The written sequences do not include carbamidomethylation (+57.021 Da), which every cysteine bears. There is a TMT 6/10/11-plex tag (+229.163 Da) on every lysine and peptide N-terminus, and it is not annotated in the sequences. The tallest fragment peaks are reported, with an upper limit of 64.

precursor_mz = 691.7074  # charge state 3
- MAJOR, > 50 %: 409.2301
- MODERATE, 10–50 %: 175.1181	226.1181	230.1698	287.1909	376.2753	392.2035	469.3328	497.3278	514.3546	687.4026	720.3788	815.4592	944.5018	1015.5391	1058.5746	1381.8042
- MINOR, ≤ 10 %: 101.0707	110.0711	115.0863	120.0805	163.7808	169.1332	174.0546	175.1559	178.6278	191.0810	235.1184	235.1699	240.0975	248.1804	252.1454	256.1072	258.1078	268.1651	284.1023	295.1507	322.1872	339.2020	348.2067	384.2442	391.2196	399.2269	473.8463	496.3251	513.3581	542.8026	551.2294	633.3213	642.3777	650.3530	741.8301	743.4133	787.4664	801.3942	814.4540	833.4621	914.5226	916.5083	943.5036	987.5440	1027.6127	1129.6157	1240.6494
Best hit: GPIW[+3.9949]QEAPQLPVDPHR
Assignment confidence: 0.90
Next best: none
Molecular formula: C91[13C]4H146N25[15N]O26 | Mass error: -0.1 ppm | Cleavages seen: 11 of 15 | Order not shown by the fragments: P8-Q9, P11-D13, P14-H15
Identified fragments: 175.1181 y1, 409.2301 y3, 720.3788 y6, 833.4621 y7, 1058.5746 y9, 1129.6157 y10, 287.1909 b1, 384.2442 b2, 497.3278 b3, 687.4026 b4, 815.4592 b5, 944.5018 b6, 1015.5391 b7, 1240.6494 b9, 295.1507 y2-NH3, 391.2196 y3-H2O, 392.2035 y3-NH3, 943.5036 y8-H2O, 469.3328 a3, 787.4664 a5, 916.5083 a6, 987.5440 a7, 226.1181 int PQ, 235.1184 int PH, 240.0975 int QE-H2O, 258.1078 int QE, 339.2020 int PQL, 650.3530 int PQLPVD, 101.0707 imm. Q, 110.0711 imm. H, 230.1698 cleaved tag

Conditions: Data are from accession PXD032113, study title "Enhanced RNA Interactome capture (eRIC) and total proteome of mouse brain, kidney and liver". In terms of species, the sample is from Mus musculus. Ex vivo enhanced RNA interactome capture (eRIC) was used to define the RNA-bound proteomes of mouse brain, kidney and liver, comparing UV-crosslinked organ cryosections with non-crosslinked controls and with the total proteome input. Conditions of this sample: strain: C57BL/6J; genotype: wild type. The protein sample was treated with trypsin for digestion. Data acquired on Orbitrap Fusion Lumos.